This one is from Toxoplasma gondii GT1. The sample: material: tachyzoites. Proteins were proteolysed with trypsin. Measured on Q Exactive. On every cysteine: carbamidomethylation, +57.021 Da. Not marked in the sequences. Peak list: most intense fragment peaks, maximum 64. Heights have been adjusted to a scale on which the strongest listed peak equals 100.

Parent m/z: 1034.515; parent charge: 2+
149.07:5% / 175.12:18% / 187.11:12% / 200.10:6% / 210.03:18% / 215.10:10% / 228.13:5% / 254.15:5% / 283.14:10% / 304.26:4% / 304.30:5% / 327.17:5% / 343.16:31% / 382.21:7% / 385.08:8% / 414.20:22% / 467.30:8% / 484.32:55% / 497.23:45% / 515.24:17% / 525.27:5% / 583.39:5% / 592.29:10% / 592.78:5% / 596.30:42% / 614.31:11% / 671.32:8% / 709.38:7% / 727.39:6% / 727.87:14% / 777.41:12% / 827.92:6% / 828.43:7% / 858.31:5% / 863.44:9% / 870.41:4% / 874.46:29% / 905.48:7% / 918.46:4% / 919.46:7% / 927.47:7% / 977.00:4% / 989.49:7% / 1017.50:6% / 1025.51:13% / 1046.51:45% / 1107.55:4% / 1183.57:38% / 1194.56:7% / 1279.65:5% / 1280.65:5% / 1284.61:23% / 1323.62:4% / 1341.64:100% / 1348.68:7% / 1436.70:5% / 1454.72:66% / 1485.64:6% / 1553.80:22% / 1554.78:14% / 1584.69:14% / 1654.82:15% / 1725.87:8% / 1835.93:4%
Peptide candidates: {"DVQATVIGTHGDCMVPLVR": 0.99}
Calculated monoisotopic mass: 2067.0241 Da
Share of listed intensity explained: 85%
From protein: L-lactate dehydrogenase (TGGT1_232350, A0A125YWC8)
Position in protein: 179-197
Taxon: Toxoplasma gondii
What each peak is: 175.12 -> y1 +R, 484.32 -> y4 +PLV, 583.39 -> y5 +V, 874.46 -> y7 +CM, 989.49 -> y8 +D, 1046.51 -> y9 +G, 1183.57 -> y10 +H, 592.29 -> y10(2+), 1284.61 -> y11 +T, 1341.64 -> y12 +G, 671.32 -> y12(2+), 1454.72 -> y13 +I, 727.87 -> y13(2+), 1553.80 -> y14 +V, 777.41 -> y14(2+), 1654.82 -> y15 +T, 827.92 -> y15(2+), 1725.87 -> y16 +A, 863.44 -> y16(2+), 927.47 -> y17(2+) +Q, 977.00 -> y18(2+) +V, 215.10 -> b2 +DV, 343.16 -> b3 +Q, 414.20 -> b4 +A, 515.24 -> b5 +T, 614.31 -> b6 +V, 727.39 -> b7 +I, 1194.56 -> b12, 1485.64 -> b14 +CM, 1584.69 -> b15 +V, 467.30 -> y4-NH3, 1323.62 -> y12-H2O, 1436.70 -> y13-H2O, 1835.93 -> y17-H2O, 918.46 -> y17-H2O(2+), 497.23 -> b5-H2O, 596.30 -> b6-H2O, 709.38 -> b7-H2O, 187.11 -> a2, 1025.51 -> prec-H2O(2+), 200.10 -> internal-QA, 228.13 -> internal-VQ, 828.43 -> y15(2+) 13C